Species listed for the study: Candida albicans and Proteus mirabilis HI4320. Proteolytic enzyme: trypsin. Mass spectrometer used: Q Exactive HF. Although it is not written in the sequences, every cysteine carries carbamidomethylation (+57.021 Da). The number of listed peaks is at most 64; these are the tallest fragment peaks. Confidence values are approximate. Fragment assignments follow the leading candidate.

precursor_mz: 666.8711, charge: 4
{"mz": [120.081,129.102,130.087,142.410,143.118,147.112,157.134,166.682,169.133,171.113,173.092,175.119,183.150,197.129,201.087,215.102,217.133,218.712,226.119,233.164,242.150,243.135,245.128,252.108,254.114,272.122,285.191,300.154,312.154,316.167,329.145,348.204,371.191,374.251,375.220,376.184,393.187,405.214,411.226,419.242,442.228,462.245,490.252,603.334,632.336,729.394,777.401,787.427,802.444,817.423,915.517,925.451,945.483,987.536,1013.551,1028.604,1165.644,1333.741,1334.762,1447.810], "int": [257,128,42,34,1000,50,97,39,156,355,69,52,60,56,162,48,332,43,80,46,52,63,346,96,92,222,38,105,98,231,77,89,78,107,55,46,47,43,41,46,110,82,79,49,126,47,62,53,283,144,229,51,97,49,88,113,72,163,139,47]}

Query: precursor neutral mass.
By the relation M = (m/z − 1.00728) × 4, M is 2663.455 Da.

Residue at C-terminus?
Lysine [K].

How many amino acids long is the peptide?
25 residues.

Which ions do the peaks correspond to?
y1 +K (147.112); y3 +AR (374.251); y5 +EE (632.336); y7 +GI (802.444); y8 +I (915.517); y9 +L (1028.604); y12 +PAH (1333.741); y13 +N (1447.810); b2 +GI (171.113); b3 +E (300.154); b4 +A (371.191); b5 +A (442.228); y1-H2O (129.102); y1-NH3 (130.087); a2 (143.118); int. EA-CO (173.092); int. EA (201.087); int. PF-CO (217.133); int. IE (243.135); int. PF (245.128); int. HN (252.108); int. EAA-H2O (254.114); int. EAA (272.122); int. PFA (316.167); int. PLH (348.204); int. APLH (419.242); int. PLHN (462.245); imm. F (120.081)

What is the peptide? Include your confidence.
GIEAAIPFAPLHNPAHLIGIEEARK
Match confidence: confident
Looks chimeric with: FKENLQLNPVDVIDLDK [z=3] - y3 (375.220); b3 (405.214); y4 (490.252); y5 (603.334); y7 (817.423); y9 (1013.551)